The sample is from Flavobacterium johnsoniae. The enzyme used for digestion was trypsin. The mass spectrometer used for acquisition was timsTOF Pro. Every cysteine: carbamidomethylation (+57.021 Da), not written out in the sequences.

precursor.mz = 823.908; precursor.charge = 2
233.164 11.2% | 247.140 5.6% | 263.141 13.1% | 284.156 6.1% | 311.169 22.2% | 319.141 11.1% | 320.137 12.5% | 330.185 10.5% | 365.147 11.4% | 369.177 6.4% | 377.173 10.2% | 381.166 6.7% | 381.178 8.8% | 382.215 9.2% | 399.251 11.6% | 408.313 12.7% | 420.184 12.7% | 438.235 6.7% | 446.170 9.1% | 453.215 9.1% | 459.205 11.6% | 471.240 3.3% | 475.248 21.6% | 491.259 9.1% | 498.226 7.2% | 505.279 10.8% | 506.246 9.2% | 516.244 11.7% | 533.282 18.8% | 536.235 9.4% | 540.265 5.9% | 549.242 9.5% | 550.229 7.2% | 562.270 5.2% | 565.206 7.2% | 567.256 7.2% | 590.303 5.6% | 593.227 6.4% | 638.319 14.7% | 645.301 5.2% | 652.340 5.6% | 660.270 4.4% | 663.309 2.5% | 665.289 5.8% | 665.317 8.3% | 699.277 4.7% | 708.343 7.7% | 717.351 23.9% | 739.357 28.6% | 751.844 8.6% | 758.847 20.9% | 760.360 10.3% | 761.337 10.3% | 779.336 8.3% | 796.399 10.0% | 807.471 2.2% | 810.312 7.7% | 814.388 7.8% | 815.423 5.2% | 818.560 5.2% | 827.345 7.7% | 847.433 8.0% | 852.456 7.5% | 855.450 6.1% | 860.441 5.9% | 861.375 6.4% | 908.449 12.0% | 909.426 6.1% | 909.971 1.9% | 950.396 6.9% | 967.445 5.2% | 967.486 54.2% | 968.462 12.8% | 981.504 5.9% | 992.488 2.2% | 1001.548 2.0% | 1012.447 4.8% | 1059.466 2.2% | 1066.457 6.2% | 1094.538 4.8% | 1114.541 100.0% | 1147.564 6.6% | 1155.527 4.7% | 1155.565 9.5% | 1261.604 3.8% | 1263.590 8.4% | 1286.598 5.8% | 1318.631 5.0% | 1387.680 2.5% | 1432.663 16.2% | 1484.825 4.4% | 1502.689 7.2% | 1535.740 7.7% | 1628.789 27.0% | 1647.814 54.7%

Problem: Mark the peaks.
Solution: 1114.54: y10, 967.49: y9, 739.36: y7, 311.17: b3-H2O, 475.25: y5, 758.85: y14-NH3++, 533.28: b5, 1432.66: y13, 638.32: y6, 420.18: int(TNGF), 908.45: b8, 516.24: b5-NH3, 319.14: int(NGF), 505.28: a5, 852.46: y8, 369.18: b4-NH3, 1286.60: b12, 1318.63: y12, 1155.53: b10-NH3, 1261.60: y11, 663.31: b6-NH3, 992.49: b9-NH3

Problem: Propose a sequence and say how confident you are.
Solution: ITNGFFDITYGGVDK, 0.99